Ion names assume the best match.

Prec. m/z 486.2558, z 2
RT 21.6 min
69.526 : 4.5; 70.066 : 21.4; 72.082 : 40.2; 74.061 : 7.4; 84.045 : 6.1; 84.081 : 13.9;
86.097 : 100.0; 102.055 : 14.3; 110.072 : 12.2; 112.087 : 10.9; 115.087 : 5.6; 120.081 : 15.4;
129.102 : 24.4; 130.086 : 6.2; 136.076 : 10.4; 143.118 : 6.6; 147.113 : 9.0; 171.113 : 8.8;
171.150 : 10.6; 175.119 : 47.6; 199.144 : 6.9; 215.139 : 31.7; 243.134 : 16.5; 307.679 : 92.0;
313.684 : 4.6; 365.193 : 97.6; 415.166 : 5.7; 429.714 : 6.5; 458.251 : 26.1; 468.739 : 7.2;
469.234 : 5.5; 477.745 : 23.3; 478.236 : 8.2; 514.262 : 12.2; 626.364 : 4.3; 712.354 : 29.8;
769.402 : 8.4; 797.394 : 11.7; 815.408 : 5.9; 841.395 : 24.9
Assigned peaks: {"175.119": "y1", "458.251": "y3", "307.679": "y4++", "365.193": "y5++", "429.714": "y6++", "243.134": "b2", "514.262": "b4", "797.394": "b6", "712.354": "y5-NH3", "841.395": "y6-NH3", "215.139": "a2", "769.402": "a6", "477.745": "parent-NH3++", "70.066": "immonium P", "84.045": "immonium E-H2O", "86.097": "immonium L/I", "102.055": "immonium E", "112.087": "immonium R-NH3"}
Hits:
* LEDRPWR: 0.98
Elemental formula: C43H66N14O12; Calculated mass: 970.4985 Da; Order not fixed by the main ion series: P5-W6

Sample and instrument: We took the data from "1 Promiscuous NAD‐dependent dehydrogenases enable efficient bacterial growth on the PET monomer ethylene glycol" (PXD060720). Source organism: Paracoccus denitrificans SD1. Sample conditions: material: cells. The protein sample was treated with trypsin for digestion. Mass spectrometer Orbitrap Exploris 480, fragmentation HCD.